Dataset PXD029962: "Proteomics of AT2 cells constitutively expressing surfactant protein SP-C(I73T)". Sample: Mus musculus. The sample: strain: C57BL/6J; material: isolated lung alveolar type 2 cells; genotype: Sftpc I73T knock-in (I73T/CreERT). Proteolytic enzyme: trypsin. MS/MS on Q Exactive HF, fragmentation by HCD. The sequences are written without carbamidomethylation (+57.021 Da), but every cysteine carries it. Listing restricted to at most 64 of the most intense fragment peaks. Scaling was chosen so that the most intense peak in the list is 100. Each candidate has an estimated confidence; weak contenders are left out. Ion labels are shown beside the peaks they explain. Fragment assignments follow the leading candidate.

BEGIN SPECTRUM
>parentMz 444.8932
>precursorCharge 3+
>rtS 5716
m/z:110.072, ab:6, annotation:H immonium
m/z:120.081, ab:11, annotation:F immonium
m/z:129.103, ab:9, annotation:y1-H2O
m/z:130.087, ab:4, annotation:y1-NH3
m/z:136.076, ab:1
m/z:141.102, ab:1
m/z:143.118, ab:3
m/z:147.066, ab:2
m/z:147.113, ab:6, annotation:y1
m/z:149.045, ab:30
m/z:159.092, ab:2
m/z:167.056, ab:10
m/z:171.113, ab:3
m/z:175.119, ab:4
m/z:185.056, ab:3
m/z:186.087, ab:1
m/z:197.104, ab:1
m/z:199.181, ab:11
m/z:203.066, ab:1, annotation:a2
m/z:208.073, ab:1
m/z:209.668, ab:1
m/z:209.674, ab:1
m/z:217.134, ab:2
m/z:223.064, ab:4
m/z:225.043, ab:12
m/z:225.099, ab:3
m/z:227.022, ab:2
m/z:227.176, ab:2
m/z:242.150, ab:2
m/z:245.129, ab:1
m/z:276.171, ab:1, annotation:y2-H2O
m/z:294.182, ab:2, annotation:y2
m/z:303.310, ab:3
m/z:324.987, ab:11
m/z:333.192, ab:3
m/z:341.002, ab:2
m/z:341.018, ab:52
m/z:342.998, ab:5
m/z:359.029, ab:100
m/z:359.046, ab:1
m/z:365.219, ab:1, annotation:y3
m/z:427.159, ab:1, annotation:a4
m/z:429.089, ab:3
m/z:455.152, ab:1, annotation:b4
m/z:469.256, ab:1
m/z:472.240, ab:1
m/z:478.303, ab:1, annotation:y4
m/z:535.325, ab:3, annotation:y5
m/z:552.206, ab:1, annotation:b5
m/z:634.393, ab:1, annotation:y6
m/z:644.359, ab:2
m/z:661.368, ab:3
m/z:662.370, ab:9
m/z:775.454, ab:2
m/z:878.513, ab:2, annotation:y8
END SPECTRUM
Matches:
#1 DDSHPFVGLAFK, fairly high
Mods: none | Molecular formula: C62H89N15O18 | Share of listed intensity explained: 15% | Bond coverage: 8 of 11 | Neutral mass: 1331.658 Da | Order not fixed by the main ion series: D1-H4